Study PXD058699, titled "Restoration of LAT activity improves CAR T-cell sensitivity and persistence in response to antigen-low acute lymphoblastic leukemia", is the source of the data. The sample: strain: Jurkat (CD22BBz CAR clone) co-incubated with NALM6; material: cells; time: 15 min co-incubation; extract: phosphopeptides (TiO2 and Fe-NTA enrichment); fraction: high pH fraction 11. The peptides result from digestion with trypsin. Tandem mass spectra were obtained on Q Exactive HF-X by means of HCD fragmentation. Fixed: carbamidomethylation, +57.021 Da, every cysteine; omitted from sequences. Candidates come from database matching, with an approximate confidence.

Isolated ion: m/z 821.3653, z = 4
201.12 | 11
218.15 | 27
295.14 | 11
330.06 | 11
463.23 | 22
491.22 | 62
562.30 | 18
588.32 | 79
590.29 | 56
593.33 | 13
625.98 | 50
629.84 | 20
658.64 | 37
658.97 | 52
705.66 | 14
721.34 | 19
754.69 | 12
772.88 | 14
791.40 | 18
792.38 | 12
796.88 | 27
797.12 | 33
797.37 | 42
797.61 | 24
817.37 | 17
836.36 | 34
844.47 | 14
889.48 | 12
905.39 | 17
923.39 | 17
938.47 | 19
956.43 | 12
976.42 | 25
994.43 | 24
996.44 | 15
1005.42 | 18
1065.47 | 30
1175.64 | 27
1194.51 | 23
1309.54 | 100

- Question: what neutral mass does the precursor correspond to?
  Subtract 1.00728 from the m/z and multiply the result by 4: 3281.432 Da.

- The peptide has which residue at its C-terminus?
  Lysine, i.e. K.

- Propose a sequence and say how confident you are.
  #1 [Gln->pyro-Glu]-QLEHVMDSAAEDPQS[Phospho]PKT[Phospho]PPHFQTHLAK - 0.99

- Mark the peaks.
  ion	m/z
y2	218.15
y7	844.47
y10	1175.64
y10(2+)	588.32
y13(2+)	791.40
y16(3+)	658.64
b4	491.22
b5	590.29
b6	721.34
b7	836.36
b8	923.39
b9	994.43
b10	1065.47
b11	1194.51
b12	1309.54
y2-NH3	201.12
y11-H3PO4(2+)	629.84
y16-H3PO4(2+)	938.47
b8-H2O	905.39
b9-H2O	976.42
b18-H3PO4(2+)	1005.42
a4	463.23
a5	562.30
parent-H3PO4(4+)	796.88
y16(3+) M+1	658.97
parent-H3PO4(4+) M+1	797.12
parent-H3PO4(4+) M+2	797.37

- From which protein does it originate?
  Kinesin-like protein KIF15 (KIF15, Q9NS87), residues 1127 to 1154.

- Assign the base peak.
  The m/z 1309.54 peak is b12, meaning the first 12 residues (QLEHVMDSAAED), charge 1+.

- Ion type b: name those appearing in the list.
  b4, b5, b6, b7, b8, b9, b10, b11 and b12.